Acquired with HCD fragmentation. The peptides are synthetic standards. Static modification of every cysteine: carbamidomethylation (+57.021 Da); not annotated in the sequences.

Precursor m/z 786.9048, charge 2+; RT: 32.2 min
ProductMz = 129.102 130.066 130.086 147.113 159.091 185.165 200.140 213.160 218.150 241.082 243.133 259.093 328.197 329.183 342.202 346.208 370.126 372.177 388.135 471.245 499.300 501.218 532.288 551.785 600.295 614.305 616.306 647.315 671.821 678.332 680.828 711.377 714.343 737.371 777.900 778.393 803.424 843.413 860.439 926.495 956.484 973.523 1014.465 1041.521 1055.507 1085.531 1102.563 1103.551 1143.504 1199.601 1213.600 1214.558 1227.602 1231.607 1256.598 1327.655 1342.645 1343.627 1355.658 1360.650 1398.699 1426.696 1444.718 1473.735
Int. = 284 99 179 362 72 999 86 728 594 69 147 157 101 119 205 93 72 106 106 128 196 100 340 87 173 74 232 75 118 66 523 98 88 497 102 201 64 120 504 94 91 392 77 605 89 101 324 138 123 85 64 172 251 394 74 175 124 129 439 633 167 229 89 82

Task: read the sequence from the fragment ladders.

Given a precursor m/z of 786.9048 and a charge of 2+, the neutral mass equals 1571.795 Da.

y ions in order from the C-terminus, measured from water plus a proton (19.018):
y1 147.113: +128.095 = K
y2 218.150: +71.037 = A
y3 346.208: +128.058 = Q
y4 532.288: +186.080 = W
y5 647.315: +115.027 = D
y7 860.439: +213.124 = a mass that would fit G + R, or N + V
y8 973.523: +113.084 = L/I
y9 1102.563: +129.040 = E
y10 1231.607: +129.044 = E
y11 1360.650: +129.043 = E
y12 1473.735: +113.085 = L/I
MH+ exceeds the last y ion by 99.07, corresponding to V

b ions: N-terminus first, starting mass one proton (1.007):
b2 213.160: +212.153 = a mass that would fit L/I + V
b3 342.202: +129.042 = E
b4 471.245: +129.043 = E
b 926.495: +455.250 = an unresolved gap
b 1041.521: +115.026 = D
b 1227.602: +186.081 = W
b 1355.658: +128.056 = Q
b 1426.696: +71.038 = A
The gap from the last b ion to the whole peptide (MH+, less water) is 128.10, which corresponds to K

Sequence with mass gaps: VLEEEL<213.124>DWQAK. L stands for leucine or isoleucine, which have the same mass.

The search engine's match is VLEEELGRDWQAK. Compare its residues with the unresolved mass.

213.124 = GR (calculated 213.123)
The peptide's calculated mass is 1571.794 Da.

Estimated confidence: 0.99
Peak identities:
y(1)-H2O 129.102
y(1)-NH3 130.086
y(1) 147.113
imm W 159.091
a(2) 185.165
y(2)-H2O 200.140
b(2) 213.160
y(2) 218.150
int EE-H2O 241.082
int LE 243.133
int EE 259.093
y(3)-H2O 328.197
y(3)-NH3 329.183
b(3) 342.202
y(3) 346.208
int EEE-H2O 370.126
int LEE 372.177
int EEE 388.135
b(4) 471.245
int LEEE 501.218
y(4) 532.288
y(9)(2+) 551.785
b(10)(2+) 614.305
y(10)(2+) 616.306
y(5) 647.315
y(11)-H2O(2+) 671.821
b(11)(2+) 678.332
y(11)(2+) 680.828
y(12)(2+) 737.371
prec-H2O(2+) 777.900
prec-NH3(2+) 778.393
y(7)-NH3 843.413
y(7) 860.439
b(8) 926.495
y(8) 973.523
b(9) 1041.521
y(9)-NH3 1085.531
y(9) 1102.563
a(10) 1199.601
y(10)-H2O 1213.600
b(10) 1227.602
y(10) 1231.607
y(11)-H2O 1342.645
y(11)-NH3 1343.627
b(11) 1355.658
y(11) 1360.650
a(12) 1398.699
b(12) 1426.696
y(12) 1473.735